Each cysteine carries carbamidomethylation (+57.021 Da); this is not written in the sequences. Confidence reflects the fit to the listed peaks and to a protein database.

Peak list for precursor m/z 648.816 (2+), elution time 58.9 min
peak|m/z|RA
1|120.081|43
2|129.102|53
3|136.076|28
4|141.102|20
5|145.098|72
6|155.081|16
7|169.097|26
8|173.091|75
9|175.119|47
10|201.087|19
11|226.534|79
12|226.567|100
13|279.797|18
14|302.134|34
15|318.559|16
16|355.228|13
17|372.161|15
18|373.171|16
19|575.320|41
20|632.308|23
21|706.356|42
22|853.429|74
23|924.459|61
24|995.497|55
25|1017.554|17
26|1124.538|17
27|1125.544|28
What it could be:
1. TAEAAFMTGLER (high, 99%)
Modified residues: none | Share of listed intensity explained: 58% | Backbone bonds with an ion: 7 of 11 | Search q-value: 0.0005 | Observed mass: 1295.617 Da | Peptide ends: one end was not made by the enzyme | Order not shown by the fragments: T1-A2, T8-E11
Ions assigned: 175.119 -> y(1); 575.320 -> y(5); 706.356 -> y(6); 853.429 -> y(7); 924.459 -> y(8); 995.497 -> y(9); 1124.538 -> y(10); 173.091 -> b(2); 302.134 -> b(3); 373.171 -> b(4); 155.081 -> b(2)-H2O; 145.098 -> a(2); 201.087 -> internal AE; 120.081 -> immonium F

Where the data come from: The biological material was derived from Fomitopsis pinicola. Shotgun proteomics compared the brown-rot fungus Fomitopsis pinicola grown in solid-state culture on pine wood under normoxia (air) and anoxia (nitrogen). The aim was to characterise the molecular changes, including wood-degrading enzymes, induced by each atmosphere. Protease used: trypsin. The experiment used Orbitrap Exploris 480 as its mass spectrometer.